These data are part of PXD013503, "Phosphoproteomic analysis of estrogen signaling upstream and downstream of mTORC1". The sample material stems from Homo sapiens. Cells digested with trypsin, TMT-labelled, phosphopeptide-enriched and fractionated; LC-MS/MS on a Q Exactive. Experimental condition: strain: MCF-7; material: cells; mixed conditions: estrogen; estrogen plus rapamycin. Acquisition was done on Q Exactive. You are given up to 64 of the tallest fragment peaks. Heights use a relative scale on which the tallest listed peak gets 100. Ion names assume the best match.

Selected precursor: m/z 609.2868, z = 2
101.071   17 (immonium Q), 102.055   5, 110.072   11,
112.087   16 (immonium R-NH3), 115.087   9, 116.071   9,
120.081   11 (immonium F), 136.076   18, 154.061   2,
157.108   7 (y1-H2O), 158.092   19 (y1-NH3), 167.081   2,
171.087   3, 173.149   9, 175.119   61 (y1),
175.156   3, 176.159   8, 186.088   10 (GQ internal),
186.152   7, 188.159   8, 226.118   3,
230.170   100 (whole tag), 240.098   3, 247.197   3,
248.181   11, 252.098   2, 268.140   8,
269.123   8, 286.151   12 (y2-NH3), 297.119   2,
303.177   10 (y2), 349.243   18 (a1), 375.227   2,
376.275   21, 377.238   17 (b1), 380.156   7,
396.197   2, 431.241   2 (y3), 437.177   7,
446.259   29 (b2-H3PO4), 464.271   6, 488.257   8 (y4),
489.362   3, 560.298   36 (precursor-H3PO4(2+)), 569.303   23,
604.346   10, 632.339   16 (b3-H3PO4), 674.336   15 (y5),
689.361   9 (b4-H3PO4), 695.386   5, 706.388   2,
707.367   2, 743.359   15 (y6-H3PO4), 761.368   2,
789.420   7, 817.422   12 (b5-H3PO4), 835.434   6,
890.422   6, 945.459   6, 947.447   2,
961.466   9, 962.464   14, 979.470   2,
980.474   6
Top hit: (tmt)-FS(ph)WGQQR
Reliability: 99%
Formula: C49[13C]4H78N14[15N]O16P; Theoretical neutral mass: 1216.5593 Da; Precursor error: -0.2 ppm; Explained intensity: 61%; Protein match: Ubiquitin carboxyl-terminal hydrolase 20 (USP20, Q9Y2K6); Stretches of unproven order: none